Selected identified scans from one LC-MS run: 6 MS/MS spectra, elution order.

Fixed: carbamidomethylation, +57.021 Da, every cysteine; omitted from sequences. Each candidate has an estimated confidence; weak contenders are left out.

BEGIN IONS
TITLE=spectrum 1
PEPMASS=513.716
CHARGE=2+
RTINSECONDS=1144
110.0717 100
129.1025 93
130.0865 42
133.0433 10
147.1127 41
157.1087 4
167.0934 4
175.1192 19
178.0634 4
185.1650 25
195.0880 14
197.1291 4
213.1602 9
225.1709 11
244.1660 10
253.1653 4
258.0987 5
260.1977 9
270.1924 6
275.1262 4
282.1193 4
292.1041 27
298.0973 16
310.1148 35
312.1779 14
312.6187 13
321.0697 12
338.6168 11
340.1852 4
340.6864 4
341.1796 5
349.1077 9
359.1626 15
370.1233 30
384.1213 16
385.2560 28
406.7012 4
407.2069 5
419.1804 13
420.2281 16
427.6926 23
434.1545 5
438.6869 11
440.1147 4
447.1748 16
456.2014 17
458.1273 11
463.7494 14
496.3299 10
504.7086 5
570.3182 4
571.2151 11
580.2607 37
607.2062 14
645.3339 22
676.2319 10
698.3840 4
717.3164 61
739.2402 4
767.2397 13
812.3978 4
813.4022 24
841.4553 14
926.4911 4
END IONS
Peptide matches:
1. DGHHCCLK, 0.99
Modified residues: only the fixed ones
Formula: C40H63N15O13S2
Explained intensity: 66%
Bonds covered: 7 of 7
Measured neutral mass: 1025.417 Da
Matched peaks:
  110.0717 Imm-H
  129.1025 y1-H2O
  130.0865 y1-NH3
  133.0433 Imm-C(cam)
  147.1127 y1
  167.0934 internal-GH-CO
  195.0880 internal-GH
  260.1977 y2
  275.1262 internal-HH
  282.1193 a3
  292.1041 b3-H2O
  298.0973 internal-HC
  310.1148 b3
  321.0697 internal-CC
  359.1626 y5(2+)
  384.1213 b6(2+)
  419.1804 y6-NH3(2+)
  420.2281 y3
  427.6926 y6(2+)
  434.1545 internal-CCL
  447.1748 b4
  456.2014 y7(2+)
  458.1273 internal-HCC
  504.7086 precursor-H2O(2+)
  571.2151 internal-HCCL
  580.2607 y4
  607.2062 b5
  717.3164 y5
  739.2402 a6
  767.2397 b6

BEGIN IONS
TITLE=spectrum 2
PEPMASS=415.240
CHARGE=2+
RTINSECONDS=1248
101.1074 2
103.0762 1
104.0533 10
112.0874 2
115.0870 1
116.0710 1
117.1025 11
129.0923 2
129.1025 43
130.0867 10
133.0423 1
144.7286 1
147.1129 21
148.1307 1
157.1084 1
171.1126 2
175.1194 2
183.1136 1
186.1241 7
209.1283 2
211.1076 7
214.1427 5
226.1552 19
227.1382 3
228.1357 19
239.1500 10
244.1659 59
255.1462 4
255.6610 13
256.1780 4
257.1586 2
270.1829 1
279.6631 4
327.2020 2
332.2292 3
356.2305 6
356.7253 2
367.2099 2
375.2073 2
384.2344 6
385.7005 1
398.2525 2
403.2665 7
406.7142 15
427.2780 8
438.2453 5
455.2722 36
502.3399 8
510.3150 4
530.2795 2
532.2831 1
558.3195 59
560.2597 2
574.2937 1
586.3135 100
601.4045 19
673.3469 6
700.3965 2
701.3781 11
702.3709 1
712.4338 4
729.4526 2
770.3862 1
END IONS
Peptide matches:
1. VRQAMPK, 0.99
Modified residues: none
Formula: C35H64N12O9S
Explained intensity: 71%
Bonds covered: 5 of 6
Measured neutral mass: 828.465 Da
Matched peaks:
  101.1074 Imm-K
  104.0533 Imm-M
  112.0874 Imm-R-NH3
  129.1025 y1-H2O
  130.0867 y1-NH3
  147.1129 y1
  226.1552 y2-H2O
  227.1382 y2-NH3
  228.1357 b4(2+)
  239.1500 b2-NH3
  244.1659 y2
  256.1780 b2
  367.2099 b3-NH3
  375.2073 y3
  384.2344 b3
  427.2780 a4
  438.2453 b4-NH3
  455.2722 b4
  558.3195 a5
  574.2937 y5
  586.3135 b5

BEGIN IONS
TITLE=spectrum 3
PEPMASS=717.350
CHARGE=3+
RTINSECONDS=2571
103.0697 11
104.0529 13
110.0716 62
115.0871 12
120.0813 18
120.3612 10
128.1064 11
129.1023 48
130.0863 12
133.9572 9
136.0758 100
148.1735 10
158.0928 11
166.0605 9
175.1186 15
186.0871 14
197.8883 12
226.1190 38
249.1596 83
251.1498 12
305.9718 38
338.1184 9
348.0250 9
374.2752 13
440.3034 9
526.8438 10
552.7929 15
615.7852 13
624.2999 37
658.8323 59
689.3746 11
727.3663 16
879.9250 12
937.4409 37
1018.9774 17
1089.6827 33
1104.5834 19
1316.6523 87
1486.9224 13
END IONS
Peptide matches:
1. LYDSAFHPDTGEKMNVIGR, 0.90
Modified residues: none
Formula: C94H144N26O30S
Explained intensity: 60%
Bonds covered: 8 of 18
Measured neutral mass: 2149.028 Da
Matched peaks:
  104.0529 Imm-M
  110.0716 Imm-H
  120.0813 Imm-F
  136.0758 Imm-Y
  158.0928 y1-NH3
  175.1186 y1
  249.1596 a2
  552.7929 y10(2+)
  658.8323 y12(2+)
  689.3746 y6
  727.3663 y13(2+)
  879.9250 y16(2+)
  937.4409 y17(2+)
  1018.9774 y18(2+)
  1104.5834 y10
  1316.6523 y12

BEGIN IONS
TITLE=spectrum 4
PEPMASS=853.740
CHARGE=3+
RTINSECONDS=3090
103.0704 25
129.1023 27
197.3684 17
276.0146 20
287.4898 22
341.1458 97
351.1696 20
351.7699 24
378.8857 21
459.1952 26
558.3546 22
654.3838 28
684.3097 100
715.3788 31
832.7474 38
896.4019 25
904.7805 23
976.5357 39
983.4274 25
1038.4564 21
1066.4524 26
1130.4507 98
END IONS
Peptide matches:
1. (ac)-MERPQPDSM(ox)PQDLSEALKEATK, 0.90
Modified residues: acetylation on the N-terminus and oxidation on M9
Formula: C106H175N29O40S2
Explained intensity: 60%
Bonds covered: 6 of 21
Measured neutral mass: 2558.198 Da
Matched peaks:
  129.1023 y1-H2O
  341.1458 internal-QPD
  459.1952 b3
  684.3097 b5
  715.3788 y13(2+)
  896.4019 b7
  976.5357 y9
  983.4274 b8
  1130.4507 b9

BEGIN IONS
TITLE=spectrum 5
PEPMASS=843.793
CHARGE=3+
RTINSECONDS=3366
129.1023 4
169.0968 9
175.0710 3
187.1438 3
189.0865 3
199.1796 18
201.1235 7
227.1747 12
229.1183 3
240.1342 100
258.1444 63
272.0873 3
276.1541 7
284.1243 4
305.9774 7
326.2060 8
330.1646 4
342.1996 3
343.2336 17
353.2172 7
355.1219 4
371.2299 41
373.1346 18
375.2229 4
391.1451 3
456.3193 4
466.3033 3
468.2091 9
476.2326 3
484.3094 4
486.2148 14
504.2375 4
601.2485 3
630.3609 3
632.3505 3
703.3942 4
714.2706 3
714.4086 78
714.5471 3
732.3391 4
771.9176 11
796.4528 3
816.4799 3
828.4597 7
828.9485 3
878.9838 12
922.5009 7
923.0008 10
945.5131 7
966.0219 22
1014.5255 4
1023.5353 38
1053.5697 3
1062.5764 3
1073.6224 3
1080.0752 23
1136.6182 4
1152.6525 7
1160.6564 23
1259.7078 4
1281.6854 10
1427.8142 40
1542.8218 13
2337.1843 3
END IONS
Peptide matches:
1. GSLLIDSSTIDPAVSKELAKEVEK, 0.99
Modified residues: none
Formula: C110H189N27O40
Explained intensity: 85%
Bonds covered: 18 of 23
Measured neutral mass: 2528.357 Da
Matched peaks:
  129.1023 y1-H2O
  169.0968 internal-PA
  175.0710 internal-SS
  189.0865 internal-ST
  199.1796 internal-LL-CO
  201.1235 internal-SL
  227.1747 internal-LL
  229.1183 internal-ID
  240.1342 b3-H2O
  258.1444 b3
  276.1541 y2
  284.1243 internal-DPA
  330.1646 internal-TID
  342.1996 internal-LID
  343.2336 a4
  353.2172 b4-H2O
  371.2299 b4
  375.2229 y3
  391.1451 internal-DSST
  456.3193 a5
  466.3033 b5-H2O
  484.3094 b5
  630.3609 y11(2+)
  632.3505 y5
  703.3942 y6
  714.4086 y13(2+)
  771.9176 y14(2+)
  816.4799 y7
  828.4597 y15(2+)
  878.9838 y16(2+)
  922.5009 y17(2+)
  923.0008 y17(2+) iso1
  945.5131 y8
  966.0219 y18(2+)
  1014.5255 y19-H2O(2+)
  1023.5353 y19(2+)
  1073.6224 y9
  1080.0752 y20(2+)
  1136.6182 y21(2+)
  1160.6564 y10
  1259.7078 y11
  1427.8142 y13
  1542.8218 y14

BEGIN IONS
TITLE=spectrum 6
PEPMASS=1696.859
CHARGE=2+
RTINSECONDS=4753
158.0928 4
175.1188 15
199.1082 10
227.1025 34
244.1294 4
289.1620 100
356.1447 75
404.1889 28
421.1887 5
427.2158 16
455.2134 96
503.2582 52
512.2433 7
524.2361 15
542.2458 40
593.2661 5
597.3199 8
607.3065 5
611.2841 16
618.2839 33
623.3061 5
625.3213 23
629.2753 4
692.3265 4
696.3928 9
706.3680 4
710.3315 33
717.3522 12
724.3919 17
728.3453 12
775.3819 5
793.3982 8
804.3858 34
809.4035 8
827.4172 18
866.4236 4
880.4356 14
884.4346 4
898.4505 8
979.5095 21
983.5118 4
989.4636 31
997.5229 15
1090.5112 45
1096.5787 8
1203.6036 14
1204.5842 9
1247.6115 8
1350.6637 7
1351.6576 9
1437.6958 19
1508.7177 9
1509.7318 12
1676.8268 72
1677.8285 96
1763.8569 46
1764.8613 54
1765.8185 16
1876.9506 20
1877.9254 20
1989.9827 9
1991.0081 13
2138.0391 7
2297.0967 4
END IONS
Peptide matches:
1. IGVPEEVSSVVCFLLSPAASFITGQSVDVDGGR, 0.99
Modified residues: only the fixed ones
Formula: C149H238N38O50S
Explained intensity: 79%
Bonds covered: 20 of 32
Measured neutral mass: 3391.703 Da
Matched peaks:
  158.0928 y1-NH3
  175.1188 y1
  199.1082 internal-PE-CO
  227.1025 internal-PE
  289.1620 y3
  356.1447 internal-PEE
  404.1889 y4
  421.1887 internal-CFL
  455.2134 internal-VPEE
  503.2582 y5
  542.2458 internal-PEEVS
  597.3199 a6
  607.3065 b6-H2O
  618.2839 y6
  625.3213 b6
  629.2753 internal-PEEVSS
  696.3928 a7
  717.3522 y7
  724.3919 b7
  804.3858 y8
  880.4356 b9-H2O
  898.4505 b9
  979.5095 b10-H2O
  989.4636 y10
  997.5229 b10
  1090.5112 y11
  1096.5787 b11
  1203.6036 y12
  1350.6637 y13
  1351.6576 y13 iso1
  1437.6958 y14
  1676.8268 y17
  1677.8285 y17 iso1
  1763.8569 y18
  1764.8613 y18 iso1
  1876.9506 y19

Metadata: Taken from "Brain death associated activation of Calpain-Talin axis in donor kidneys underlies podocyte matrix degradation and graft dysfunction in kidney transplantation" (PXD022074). The biological source of the sample is Homo sapiens. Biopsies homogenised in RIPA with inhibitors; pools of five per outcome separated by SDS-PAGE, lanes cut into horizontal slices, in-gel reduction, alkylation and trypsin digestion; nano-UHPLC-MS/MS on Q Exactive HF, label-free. Sample details: run type: fraction series; material: kidney cortex biopsy, pooled; fraction: gel slice 17. Protease for the digest: trypsin. MS/MS acquired on Q Exactive HF.